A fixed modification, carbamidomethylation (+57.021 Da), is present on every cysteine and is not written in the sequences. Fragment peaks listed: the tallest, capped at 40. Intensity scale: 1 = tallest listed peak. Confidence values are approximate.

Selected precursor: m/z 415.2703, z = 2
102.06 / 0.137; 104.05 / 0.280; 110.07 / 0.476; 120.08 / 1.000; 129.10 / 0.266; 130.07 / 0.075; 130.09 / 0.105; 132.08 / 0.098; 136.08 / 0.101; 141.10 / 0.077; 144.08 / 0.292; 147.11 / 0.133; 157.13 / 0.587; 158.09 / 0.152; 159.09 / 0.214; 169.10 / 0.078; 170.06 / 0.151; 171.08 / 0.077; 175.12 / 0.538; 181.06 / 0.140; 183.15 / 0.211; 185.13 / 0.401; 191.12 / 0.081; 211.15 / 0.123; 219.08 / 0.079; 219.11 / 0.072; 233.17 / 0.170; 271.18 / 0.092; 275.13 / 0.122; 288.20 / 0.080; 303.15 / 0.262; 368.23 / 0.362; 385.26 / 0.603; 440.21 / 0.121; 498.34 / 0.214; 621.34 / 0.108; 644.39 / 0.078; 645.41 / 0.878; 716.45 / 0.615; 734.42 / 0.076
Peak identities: 175.12 y1, 288.20 y2, 385.26 y3, 498.34 y4, 645.41 y5, 716.45 y6, 185.13 b2, 158.09 y1-NH3, 271.18 y2-NH3, 368.23 y3-NH3, 157.13 a2, 183.15 LP-CO internal, 191.12 AF-CO internal, 211.15 LP internal, 219.11 AF internal, 120.08 imm(F)
Sequences that fit:
* IAFLPLR [99%]
PTMs: none; Explained intensity: 62%; Cleavages seen: 6 of 6; Protein match: Alpha-1,6-mannosyltransferase (MNN10, Q59UR2); Location: 267-273; Species: Candida albicans; Neutral mass: 828.526 Da; Order not shown by the fragments: none

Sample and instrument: Taxon: Candida albicans. enzyme=trypsin. How were the spectra acquired? On LTQ Orbitrap Elite, using HCD.